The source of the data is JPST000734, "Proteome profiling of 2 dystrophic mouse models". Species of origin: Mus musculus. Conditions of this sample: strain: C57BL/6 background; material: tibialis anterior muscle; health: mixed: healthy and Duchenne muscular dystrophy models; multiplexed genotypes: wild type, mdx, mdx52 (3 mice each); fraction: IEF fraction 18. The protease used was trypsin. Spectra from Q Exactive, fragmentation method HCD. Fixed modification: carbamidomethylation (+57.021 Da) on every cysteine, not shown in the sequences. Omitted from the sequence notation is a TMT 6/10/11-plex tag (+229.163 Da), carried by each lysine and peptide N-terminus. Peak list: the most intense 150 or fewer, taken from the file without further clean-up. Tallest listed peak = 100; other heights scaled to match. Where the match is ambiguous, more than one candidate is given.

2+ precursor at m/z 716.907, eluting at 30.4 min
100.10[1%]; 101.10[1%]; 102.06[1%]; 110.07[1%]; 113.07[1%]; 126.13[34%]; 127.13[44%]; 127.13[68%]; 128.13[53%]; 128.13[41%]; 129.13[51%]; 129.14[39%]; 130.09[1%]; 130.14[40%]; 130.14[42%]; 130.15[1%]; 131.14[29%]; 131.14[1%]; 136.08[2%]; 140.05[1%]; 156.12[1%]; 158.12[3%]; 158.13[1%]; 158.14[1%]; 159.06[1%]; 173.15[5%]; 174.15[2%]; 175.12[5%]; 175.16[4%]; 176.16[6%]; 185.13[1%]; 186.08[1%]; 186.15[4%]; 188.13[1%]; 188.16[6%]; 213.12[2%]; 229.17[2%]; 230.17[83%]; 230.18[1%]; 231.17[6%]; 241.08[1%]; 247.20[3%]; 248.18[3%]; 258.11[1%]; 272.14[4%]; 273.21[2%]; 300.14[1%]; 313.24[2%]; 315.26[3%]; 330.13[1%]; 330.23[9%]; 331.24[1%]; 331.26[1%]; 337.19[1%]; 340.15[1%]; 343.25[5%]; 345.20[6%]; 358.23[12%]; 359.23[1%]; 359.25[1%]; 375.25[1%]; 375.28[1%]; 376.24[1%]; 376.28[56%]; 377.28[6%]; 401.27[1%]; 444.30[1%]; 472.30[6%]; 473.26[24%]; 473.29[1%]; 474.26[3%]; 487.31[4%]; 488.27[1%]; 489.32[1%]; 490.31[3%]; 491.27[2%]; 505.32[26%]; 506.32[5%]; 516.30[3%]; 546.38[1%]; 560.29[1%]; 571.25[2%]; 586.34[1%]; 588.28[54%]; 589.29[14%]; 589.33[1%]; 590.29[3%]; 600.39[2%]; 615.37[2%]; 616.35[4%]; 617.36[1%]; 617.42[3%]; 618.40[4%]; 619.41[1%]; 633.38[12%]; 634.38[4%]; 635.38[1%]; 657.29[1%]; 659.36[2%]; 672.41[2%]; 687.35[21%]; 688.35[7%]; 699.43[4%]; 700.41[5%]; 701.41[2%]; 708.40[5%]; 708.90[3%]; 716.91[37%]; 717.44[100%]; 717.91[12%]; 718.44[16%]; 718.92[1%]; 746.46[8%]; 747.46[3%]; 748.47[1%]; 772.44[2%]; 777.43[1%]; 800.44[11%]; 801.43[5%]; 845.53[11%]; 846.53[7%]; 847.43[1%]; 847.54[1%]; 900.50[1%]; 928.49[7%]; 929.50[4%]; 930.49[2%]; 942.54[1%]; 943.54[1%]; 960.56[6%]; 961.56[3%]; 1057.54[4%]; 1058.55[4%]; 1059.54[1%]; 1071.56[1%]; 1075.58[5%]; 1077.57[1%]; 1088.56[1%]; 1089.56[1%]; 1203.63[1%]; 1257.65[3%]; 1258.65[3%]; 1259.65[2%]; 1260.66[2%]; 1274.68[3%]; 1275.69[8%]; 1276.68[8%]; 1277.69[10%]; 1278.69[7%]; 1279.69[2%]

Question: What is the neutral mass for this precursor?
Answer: First m/z − 1.00728, then × 2: 1431.799 Da.

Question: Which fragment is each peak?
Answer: 102.06 E immonium | 126.13 reporter | 127.13 reporter | 127.13 reporter | 128.13 reporter | 128.13 reporter | 129.13 reporter | 129.14 reporter | 130.14 reporter | 130.14 reporter | 130.15 reporter | 131.14 reporter | 131.14 reporter | 230.17 cleaved tag | 231.17 cleaved tag isotope | 258.11 int QE | 330.13 int DDV | 330.23 a1 | 331.24 a1 isotope | 358.23 b1 | 359.23 b1 isotope | 359.25 y1-NH3 | 376.28 y1 | 377.28 y1 isotope | 473.26 b2 | 474.26 b2 isotope | 487.31 y2-H2O | 505.32 y2 | 506.32 y2 isotope | 560.29 a3 | 571.25 b3-NH3 | 588.28 b3 | 589.29 b3 isotope | 590.29 b3 2nd isotope | 615.37 y3-H2O | 616.35 y3-NH3 | 633.38 y3 | 634.38 y3 isotope | 635.38 y3 2nd isotope | 659.36 a4 | 687.35 b4 | 688.35 b4 isotope | 708.40 parent-NH3^2 | 708.90 parent-NH3^2 isotope | 716.91 parent^2 | 746.46 y4 | 747.46 y4 isotope | 748.47 y4 2nd isotope | 772.44 a5 | 800.44 b5 | 801.43 b5 isotope | 845.53 y5 | 846.53 y5 isotope | 847.54 y5 2nd isotope | 900.50 a6 | 928.49 b6 | 929.50 b6 isotope | 942.54 y6-H2O | 943.54 y6-NH3 | 960.56 y6 | 961.56 y6 isotope | 1057.54 b7 | 1058.55 b7 isotope | 1059.54 b7 2nd isotope | 1075.58 y7

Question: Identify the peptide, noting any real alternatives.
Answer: QDDVIQEK
Est. probability: 99%

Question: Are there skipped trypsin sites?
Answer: Zero.